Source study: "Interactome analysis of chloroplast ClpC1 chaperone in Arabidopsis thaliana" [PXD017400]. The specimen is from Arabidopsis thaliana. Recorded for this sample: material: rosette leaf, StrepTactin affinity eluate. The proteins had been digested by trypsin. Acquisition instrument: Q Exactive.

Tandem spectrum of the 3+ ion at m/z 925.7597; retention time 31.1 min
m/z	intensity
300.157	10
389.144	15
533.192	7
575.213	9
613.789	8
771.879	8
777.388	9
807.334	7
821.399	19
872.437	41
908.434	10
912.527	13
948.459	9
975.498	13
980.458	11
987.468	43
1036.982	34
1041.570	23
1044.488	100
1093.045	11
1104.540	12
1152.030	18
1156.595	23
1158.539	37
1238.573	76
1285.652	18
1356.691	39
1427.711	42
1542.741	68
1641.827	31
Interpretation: GEIC(+57.02)DINGTC(+71.04)VDAAEDEFFRLTTK
Estimated confidence: fairly confident
Runners-up: -
PTMs: carbamidomethylation on C4 and propionamide on C10
Chemical formula: C117H183N31O43S2
Calculated monoisotopic mass: 2774.2527 Da
Mass error: +1.6 ppm
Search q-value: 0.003
Fragment ions: 300.157 = b(3) | 575.213 = b(5) | 771.879 = y(13)²⁺ | 821.399 = y(14)²⁺ | 908.434 = y(15)²⁺ | 912.527 = y(7) | 987.468 = y(17)²⁺ | 1041.570 = y(8) | 1044.488 = y(18)²⁺ | 1156.595 = y(9) | 1158.539 = y(20)²⁺ | 1238.573 = y(21)²⁺ | 1285.652 = y(10) | 1356.691 = y(11) | 1427.711 = y(12) | 1542.741 = y(13) | 1641.827 = y(14)